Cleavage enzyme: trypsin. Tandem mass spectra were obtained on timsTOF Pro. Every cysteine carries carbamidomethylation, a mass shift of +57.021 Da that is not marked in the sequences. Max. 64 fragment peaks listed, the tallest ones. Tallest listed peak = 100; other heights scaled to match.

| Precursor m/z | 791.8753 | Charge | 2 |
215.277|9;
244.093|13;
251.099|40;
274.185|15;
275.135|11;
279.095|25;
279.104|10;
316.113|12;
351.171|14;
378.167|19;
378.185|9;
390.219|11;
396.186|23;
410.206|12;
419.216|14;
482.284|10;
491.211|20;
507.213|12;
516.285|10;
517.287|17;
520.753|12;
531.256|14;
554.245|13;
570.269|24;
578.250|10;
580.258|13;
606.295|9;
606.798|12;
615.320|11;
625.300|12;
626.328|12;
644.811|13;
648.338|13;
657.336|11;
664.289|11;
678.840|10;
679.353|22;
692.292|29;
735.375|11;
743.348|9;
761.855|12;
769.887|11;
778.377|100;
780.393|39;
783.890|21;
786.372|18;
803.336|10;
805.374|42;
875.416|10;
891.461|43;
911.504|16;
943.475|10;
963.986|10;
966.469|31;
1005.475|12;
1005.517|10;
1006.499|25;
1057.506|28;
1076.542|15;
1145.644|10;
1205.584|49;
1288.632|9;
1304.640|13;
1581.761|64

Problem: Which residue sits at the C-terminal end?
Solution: That is arginine (R).

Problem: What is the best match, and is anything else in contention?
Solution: DYVEANLPEYDVR
Reliability: near certain

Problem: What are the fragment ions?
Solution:
- 251.099: a2
- 274.185: y2
- 279.095: b2
- 378.167: b3
- 507.213: b4
- 578.250: b5
- 664.289: y5-NH3
- 692.292: b6
- 778.377: y6
- 805.374: b7
- 891.461: y7
- 1005.517: y8
- 1076.542: y9
- 1205.584: y10
- 1304.640: y11

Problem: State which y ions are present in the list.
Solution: y2, y6, y7, y8, y9, y10 and y11.